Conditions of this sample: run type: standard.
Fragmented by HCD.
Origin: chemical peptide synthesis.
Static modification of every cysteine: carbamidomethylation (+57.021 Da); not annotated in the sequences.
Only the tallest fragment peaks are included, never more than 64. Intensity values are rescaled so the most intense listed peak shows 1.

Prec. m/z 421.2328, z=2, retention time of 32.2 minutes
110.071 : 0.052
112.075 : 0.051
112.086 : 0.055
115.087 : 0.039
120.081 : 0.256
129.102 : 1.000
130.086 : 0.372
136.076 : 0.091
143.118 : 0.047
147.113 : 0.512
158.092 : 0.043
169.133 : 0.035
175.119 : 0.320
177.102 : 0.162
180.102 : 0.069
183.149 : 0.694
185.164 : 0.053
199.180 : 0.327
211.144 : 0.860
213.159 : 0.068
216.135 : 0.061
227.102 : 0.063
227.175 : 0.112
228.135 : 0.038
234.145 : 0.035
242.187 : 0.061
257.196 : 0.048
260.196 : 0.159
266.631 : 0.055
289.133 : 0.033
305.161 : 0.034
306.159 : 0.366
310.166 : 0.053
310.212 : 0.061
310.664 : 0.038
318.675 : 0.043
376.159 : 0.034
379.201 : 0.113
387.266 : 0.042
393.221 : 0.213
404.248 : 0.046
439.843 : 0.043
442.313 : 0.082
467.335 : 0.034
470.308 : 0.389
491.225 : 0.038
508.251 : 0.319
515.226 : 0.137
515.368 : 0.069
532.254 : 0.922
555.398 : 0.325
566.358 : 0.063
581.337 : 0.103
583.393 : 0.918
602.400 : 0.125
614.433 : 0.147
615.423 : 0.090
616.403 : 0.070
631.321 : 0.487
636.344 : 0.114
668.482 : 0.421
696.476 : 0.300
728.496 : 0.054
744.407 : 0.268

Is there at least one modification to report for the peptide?
The answer is no.

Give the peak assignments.
immonium R-17 (112.086) | y1-17 (158.092) | y1 (175.119) | a2 (183.149) | b2 (211.144) | y4^2 (266.631) | y2-17 (289.133) | y2 (306.159) | b3 (310.212) | y4-17 (515.226) | y4 (532.254) | y5 (631.321) | y6 (744.407)

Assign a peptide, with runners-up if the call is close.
{"PLVPEMR": "98%"}

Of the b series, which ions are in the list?
b2 and b3.